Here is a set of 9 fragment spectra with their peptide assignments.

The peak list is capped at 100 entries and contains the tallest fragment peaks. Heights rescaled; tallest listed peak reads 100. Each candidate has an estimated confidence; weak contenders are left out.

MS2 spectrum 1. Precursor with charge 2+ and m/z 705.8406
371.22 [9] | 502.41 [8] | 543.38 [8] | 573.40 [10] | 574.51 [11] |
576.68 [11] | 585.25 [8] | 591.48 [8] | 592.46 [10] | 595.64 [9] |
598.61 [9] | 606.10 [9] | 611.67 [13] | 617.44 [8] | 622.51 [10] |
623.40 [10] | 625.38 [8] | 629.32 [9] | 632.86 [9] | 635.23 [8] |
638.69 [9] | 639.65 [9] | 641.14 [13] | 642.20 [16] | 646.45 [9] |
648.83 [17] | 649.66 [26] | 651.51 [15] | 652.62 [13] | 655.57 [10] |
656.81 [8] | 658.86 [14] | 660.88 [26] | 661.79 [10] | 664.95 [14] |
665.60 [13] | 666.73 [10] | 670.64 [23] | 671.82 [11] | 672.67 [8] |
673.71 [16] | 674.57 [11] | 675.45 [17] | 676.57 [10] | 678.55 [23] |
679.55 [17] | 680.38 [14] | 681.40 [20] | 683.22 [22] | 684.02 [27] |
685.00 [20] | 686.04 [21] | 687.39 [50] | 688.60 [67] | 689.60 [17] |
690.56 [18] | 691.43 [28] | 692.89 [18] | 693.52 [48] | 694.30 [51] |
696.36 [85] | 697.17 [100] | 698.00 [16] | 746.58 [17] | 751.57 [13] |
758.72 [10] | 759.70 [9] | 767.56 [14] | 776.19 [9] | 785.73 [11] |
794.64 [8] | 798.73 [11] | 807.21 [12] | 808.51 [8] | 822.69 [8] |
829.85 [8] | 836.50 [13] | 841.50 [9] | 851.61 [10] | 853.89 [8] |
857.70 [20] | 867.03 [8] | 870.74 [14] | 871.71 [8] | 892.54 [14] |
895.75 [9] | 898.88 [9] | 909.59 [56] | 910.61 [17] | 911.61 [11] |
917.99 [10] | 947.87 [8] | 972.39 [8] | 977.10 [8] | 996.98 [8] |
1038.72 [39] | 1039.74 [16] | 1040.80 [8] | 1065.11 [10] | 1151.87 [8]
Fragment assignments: y_6 617.44; y_7 746.58; y_8 909.59; y_9 1038.72; y_10 1151.87; b_6 665.60; b_7 794.64; prec-H2O++ 697.17; y_8 M+1 910.61; y_9 M+1 1039.74
Leading candidate: TSALEYEDINAGK (prob. 0.90)

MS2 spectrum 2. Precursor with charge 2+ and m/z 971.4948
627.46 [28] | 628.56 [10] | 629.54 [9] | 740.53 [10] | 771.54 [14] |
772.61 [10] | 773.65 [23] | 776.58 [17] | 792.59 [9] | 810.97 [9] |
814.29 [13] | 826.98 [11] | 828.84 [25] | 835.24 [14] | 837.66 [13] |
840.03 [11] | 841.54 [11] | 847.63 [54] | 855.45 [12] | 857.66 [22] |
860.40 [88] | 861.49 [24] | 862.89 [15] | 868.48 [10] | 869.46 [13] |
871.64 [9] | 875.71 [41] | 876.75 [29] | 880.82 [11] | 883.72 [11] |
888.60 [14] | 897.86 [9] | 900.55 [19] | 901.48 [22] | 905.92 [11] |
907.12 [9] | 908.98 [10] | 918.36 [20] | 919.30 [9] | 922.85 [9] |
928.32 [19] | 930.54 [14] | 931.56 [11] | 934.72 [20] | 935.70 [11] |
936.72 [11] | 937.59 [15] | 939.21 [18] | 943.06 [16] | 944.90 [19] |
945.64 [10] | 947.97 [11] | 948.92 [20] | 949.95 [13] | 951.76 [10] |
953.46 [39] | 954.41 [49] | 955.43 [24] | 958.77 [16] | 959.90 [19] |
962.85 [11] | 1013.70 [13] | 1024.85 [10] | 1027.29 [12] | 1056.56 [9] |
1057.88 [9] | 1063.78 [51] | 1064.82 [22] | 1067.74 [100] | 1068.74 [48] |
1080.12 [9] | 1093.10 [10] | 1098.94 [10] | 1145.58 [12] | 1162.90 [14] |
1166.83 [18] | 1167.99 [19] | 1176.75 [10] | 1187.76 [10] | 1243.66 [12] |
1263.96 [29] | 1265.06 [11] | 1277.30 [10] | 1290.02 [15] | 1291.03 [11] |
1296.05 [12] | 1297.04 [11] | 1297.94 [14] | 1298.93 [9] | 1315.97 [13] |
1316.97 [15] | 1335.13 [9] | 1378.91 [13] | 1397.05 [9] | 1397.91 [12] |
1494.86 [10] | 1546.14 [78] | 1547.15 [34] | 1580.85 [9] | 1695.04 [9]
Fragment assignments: y_5 627.46; y_6 740.53; y_7 841.54; y_9 1067.74; y_10 1166.83; y_12 1397.05; b_7 776.58; b_8 875.71; b_12 1315.97; b_8-H2O or y_15++ 857.66; prec-H2O++ 962.85; y_5 M+1 628.56; b_8 M+1 876.75; y_9 M+1 1068.74
Leading candidate: IDVAFTEVPETLPEPER (prob. 0.99)

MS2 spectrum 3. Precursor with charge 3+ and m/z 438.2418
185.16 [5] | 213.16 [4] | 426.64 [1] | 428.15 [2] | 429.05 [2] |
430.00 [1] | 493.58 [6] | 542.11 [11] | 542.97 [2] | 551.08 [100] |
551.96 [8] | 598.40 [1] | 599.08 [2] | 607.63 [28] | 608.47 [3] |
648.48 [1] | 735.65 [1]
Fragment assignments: y_6 648.48; y_9++ 493.58; y_10++ 551.08; y_11++ 607.63; b_2 213.16; y_10-H2O++ 542.11; a_2 185.16
Leading candidate: VIDLHSSSEVVK (prob. 0.90)

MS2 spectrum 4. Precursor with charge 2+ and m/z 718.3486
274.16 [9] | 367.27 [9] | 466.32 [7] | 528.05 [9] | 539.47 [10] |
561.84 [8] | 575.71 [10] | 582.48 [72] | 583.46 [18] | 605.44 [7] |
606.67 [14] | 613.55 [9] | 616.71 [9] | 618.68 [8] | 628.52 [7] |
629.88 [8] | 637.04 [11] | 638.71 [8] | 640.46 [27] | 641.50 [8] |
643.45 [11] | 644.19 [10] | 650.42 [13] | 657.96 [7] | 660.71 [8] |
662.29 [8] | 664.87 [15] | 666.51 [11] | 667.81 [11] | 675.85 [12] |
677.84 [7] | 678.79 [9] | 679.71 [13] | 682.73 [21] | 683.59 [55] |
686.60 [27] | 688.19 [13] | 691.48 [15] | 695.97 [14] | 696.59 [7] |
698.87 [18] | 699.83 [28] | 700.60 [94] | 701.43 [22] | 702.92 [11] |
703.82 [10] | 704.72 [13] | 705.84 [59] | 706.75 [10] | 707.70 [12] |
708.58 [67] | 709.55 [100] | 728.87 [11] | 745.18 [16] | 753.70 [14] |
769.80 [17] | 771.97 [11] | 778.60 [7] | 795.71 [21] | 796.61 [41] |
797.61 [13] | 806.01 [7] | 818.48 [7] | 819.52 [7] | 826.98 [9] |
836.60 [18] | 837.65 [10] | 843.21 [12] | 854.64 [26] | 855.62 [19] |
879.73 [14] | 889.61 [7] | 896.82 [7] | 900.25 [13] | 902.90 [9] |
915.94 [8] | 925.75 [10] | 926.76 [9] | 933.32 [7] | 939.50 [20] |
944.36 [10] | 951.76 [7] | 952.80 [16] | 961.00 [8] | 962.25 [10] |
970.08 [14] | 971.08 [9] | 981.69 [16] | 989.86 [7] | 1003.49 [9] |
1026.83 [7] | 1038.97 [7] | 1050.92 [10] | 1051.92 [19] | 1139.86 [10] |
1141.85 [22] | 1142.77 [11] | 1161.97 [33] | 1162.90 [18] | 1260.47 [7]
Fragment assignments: y_4 582.48; y_5 683.59; y_6 796.61; y_7 925.75; y_8 1026.83; y_9 1141.85; b_5 640.46; b_7 854.64; b_8 951.76; y_5-NH3 666.51; y_6-H2O 778.60; b_7-H2O 836.60; prec-H2O++ 709.55; y_4 M+1 583.46; b_5 M+1 641.50; y_6 M+1 797.61; b_7-H2O M+1 837.65; y_9 M+1 1142.77
Leading candidate: FFDTELTPFYR (prob. 0.99)

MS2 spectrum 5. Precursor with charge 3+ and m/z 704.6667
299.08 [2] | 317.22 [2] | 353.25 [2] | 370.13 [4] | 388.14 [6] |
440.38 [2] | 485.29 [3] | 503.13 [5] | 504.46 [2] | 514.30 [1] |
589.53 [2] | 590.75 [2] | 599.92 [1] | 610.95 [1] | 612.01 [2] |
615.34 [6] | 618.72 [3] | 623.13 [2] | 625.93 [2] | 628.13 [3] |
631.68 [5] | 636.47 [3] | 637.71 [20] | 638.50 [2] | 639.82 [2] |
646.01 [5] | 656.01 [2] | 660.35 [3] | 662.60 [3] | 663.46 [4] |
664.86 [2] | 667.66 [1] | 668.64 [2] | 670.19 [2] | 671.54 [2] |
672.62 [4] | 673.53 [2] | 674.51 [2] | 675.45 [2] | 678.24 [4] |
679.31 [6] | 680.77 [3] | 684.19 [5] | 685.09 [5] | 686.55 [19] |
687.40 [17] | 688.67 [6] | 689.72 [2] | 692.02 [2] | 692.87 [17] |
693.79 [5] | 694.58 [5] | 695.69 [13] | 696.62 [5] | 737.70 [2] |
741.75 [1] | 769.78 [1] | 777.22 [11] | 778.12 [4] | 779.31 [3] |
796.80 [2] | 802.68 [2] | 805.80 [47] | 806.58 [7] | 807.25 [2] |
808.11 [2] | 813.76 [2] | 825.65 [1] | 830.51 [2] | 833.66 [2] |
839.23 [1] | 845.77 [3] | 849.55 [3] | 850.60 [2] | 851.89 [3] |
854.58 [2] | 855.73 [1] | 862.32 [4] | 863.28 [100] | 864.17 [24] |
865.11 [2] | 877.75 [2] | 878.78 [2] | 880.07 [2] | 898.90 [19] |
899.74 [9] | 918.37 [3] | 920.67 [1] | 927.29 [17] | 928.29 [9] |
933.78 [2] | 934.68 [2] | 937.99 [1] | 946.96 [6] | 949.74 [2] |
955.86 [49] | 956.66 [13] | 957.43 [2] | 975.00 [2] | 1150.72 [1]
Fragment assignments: y_14++ 777.22; y_15++ 805.80; y_16++ 863.28; y_17++ 898.90; y_18++ 927.29; y_19++ 955.86; b_4 317.22; b_5 388.14; b_6 503.13; b_14++ or y_19+++ 637.71
Leading candidate: DSGGADGPVETVSTQQDIHAK (prob. 0.90)

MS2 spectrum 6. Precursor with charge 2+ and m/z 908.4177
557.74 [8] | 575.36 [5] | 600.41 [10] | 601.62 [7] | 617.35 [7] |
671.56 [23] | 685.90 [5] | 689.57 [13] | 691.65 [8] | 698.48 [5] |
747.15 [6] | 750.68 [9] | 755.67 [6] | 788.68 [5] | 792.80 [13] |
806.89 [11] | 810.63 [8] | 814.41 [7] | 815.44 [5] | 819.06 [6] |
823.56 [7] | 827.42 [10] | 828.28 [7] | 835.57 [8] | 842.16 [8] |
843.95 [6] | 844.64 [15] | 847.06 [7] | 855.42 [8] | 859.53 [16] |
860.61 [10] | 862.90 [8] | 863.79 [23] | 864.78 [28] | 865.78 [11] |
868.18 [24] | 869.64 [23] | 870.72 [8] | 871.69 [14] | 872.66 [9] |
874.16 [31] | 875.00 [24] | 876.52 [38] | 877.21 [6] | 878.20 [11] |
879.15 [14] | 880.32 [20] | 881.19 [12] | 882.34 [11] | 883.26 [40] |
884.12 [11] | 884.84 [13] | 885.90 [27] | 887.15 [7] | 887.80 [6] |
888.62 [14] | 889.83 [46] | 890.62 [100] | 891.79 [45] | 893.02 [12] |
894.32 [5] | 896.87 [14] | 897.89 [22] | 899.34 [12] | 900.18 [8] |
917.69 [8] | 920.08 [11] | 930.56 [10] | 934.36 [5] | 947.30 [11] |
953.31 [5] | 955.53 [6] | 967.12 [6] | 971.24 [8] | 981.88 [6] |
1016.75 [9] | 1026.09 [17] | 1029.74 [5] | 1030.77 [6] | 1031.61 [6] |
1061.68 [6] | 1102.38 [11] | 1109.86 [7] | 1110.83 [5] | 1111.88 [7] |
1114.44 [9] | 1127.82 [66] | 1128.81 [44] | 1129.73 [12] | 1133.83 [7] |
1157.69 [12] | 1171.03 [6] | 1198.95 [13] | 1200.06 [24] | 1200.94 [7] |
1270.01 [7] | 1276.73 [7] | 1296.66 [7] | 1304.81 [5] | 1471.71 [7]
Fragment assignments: y_10 1127.82; b_12 1157.69; b_15 1471.71; y_10 M+1 1128.81
Leading candidate: ASASDDAAPLEENAETPK (prob. 0.99)

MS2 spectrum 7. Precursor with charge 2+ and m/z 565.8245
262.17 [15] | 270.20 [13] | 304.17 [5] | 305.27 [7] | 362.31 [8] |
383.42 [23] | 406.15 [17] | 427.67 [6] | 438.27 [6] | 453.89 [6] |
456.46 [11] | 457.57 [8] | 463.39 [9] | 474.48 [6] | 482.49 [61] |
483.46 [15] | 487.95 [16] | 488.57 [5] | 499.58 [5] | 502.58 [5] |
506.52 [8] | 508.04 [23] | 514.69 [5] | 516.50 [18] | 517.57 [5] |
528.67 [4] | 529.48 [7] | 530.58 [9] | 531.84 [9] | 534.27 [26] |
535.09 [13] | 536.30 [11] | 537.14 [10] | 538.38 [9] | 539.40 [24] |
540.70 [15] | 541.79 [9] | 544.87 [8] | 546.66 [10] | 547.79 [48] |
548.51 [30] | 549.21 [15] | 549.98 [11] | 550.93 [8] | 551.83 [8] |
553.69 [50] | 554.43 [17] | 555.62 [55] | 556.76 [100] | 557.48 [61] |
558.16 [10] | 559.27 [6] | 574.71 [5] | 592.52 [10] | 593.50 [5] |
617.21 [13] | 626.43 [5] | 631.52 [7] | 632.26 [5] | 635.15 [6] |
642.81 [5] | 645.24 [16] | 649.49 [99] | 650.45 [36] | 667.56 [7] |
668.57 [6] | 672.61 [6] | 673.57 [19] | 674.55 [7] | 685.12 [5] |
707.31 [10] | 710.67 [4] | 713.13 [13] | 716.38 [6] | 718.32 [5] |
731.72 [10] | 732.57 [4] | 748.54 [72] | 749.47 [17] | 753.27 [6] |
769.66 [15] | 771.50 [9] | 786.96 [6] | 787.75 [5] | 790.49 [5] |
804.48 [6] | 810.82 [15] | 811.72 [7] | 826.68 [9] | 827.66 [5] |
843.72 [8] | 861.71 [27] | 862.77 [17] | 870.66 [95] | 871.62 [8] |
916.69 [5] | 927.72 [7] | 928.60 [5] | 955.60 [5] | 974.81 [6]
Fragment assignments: y_3 305.27; y_4 362.31; y_5 463.39; y_6 592.52; y_7 649.49; y_8 748.54; y_9 861.71; y_10++ 487.95; b_3 270.20; b_4 383.42; b_5 482.49; b_6 539.40; b_7 668.57; b_8 769.66; b_9 826.68; b_10 927.72; y_7-H2O 631.52; prec-H2O++ 556.76; b_5 M+1 483.46; y_6 M+1 593.50; y_7 M+1 650.45; y_8 M+1 749.47; b_9 M+1 827.66; y_9 M+1 862.77; b_10 M+1 928.60
Leading candidate: GVIIVGETGTGK (prob. 0.99)

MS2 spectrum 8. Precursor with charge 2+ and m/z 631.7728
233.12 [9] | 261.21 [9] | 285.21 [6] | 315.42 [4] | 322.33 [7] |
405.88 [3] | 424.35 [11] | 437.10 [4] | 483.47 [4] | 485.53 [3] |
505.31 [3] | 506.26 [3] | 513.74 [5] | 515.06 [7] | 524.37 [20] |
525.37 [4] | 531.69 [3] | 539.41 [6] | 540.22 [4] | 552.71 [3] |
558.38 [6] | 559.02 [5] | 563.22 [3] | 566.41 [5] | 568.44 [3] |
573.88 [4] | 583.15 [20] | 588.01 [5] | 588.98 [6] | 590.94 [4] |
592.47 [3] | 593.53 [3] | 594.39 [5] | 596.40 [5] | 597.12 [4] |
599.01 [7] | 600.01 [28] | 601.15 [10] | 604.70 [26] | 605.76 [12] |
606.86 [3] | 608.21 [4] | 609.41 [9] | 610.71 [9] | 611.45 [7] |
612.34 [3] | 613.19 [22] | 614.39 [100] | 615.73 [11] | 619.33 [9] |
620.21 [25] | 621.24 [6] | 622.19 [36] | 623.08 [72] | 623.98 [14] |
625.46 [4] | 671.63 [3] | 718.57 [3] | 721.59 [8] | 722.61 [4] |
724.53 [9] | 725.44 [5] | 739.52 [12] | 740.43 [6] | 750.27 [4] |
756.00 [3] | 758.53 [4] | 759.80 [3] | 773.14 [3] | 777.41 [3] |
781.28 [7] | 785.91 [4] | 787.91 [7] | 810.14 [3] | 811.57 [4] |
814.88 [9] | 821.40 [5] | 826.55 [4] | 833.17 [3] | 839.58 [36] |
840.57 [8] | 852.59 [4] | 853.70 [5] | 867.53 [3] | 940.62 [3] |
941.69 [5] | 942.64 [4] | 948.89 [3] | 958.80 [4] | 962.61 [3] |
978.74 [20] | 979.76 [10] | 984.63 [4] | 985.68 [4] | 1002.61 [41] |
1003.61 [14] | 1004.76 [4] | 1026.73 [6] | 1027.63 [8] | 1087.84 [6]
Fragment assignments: y_2 322.33; y_4 524.37; y_6 724.53; y_7 839.58; y_8 1002.61; b_2 261.21; b_3 424.35; b_4 539.41; b_6 739.52; b_7 826.55; b_8 941.69; y_8-H2O 984.63; prec-H2O++ 623.08; y_4 M+1 525.37; y_6 M+1 725.44; b_6 M+1 740.43; y_7 M+1 840.57; y_8 M+1 1003.61
Leading candidate: M[Oxidation]LYDTVSDM[Oxidation]R (prob. 0.99)

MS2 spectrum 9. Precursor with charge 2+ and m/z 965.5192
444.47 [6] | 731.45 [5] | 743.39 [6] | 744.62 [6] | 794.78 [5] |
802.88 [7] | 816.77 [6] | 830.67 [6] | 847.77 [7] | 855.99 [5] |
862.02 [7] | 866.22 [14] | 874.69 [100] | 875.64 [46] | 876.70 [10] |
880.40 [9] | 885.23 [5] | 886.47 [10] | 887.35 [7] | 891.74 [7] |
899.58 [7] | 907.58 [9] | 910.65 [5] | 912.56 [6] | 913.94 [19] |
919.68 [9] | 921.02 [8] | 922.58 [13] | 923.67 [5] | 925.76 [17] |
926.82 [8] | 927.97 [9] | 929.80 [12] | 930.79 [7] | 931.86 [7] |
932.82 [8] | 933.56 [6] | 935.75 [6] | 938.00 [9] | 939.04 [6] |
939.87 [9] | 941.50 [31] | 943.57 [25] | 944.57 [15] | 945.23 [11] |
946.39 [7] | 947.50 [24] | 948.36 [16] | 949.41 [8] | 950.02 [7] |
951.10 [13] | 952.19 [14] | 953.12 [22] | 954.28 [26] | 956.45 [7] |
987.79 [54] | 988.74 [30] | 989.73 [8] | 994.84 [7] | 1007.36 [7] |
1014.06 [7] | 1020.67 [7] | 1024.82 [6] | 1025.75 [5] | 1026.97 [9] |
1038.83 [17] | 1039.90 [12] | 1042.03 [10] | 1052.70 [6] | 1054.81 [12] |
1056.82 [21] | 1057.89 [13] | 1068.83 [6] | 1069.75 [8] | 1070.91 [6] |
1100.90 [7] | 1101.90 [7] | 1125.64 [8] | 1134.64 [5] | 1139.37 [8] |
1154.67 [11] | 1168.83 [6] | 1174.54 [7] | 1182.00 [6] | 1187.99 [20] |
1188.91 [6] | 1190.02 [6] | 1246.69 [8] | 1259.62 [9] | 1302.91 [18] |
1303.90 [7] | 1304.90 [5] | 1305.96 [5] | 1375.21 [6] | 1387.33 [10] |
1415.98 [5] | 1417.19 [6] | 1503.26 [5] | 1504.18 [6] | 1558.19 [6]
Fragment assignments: y_4 444.47; y_8 874.69; y_9 987.79; y_10 1100.90; y_11 1187.99; y_12 1302.91; y_13 1415.98; b_9 830.67; b_10 943.57; b_11 1056.82; b_10-H2O 925.76; b_11-H2O 1038.83; y_8 M+1 875.64; b_10-H2O M+1 926.82; b_10 M+1 944.57; y_9 M+1 988.74; b_11-H2O M+1 1039.90; b_11 M+1 1057.89; y_11 M+1 1188.91; y_12 M+1 1303.90
Leading candidate: VAAGESLDSILPDAFAVVR (prob. 0.99)

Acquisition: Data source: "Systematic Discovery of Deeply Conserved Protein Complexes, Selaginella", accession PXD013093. Sampled organism(s): Selaginella moellendorffii. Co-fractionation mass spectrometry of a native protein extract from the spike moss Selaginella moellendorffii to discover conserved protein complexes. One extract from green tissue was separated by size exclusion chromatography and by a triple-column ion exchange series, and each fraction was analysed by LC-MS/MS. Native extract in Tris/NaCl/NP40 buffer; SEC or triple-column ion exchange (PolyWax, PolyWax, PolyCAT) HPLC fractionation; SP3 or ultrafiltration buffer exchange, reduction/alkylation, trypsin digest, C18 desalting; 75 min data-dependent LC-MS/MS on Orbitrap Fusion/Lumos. Proteolysis was carried out with trypsin. MS used: Orbitrap Fusion Lumos. Fragment masses are of low resolution, good to about 0.5 m/z.